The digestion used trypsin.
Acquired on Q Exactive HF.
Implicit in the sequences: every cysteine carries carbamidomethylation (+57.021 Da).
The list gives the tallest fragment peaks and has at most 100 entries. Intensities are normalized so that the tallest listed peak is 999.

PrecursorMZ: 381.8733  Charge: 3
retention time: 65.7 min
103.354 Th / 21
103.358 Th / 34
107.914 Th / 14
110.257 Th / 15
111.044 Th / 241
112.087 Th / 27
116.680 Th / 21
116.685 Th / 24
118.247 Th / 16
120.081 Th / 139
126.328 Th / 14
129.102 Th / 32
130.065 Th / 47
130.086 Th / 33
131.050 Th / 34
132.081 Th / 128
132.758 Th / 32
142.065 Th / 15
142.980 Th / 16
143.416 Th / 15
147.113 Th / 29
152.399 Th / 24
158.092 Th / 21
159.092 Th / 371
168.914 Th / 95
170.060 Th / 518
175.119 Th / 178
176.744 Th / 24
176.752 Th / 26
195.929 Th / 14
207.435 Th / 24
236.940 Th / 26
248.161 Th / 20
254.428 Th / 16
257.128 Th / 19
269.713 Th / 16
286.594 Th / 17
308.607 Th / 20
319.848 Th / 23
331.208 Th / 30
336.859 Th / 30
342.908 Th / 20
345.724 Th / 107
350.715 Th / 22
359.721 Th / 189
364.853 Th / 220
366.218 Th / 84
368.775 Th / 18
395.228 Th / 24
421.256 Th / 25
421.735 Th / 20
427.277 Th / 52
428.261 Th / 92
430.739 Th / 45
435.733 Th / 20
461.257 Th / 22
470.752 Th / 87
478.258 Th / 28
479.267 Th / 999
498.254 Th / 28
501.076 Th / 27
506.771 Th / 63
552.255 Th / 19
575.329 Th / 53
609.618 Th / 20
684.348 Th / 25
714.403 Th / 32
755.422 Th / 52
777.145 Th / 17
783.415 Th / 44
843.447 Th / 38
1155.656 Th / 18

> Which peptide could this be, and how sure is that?
WPERFPGVR - secure

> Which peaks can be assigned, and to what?
175.119 -> y1, 331.208 -> y3, 428.261 -> y4, 575.329 -> y5, 366.218 -> y6²⁺, 430.739 -> y7²⁺, 479.267 -> y8²⁺, 319.848 -> y8³⁺, 158.092 -> y1-NH3, 714.403 -> y6-NH3, 843.447 -> y7-NH3, 421.735 -> y7-H2O²⁺, 470.752 -> y8-NH3²⁺, 552.255 -> b4-NH3, 684.348 -> internal-PERFPG, 112.087 -> imm(R-NH3), 120.081 -> imm(F), 159.092 -> imm(W)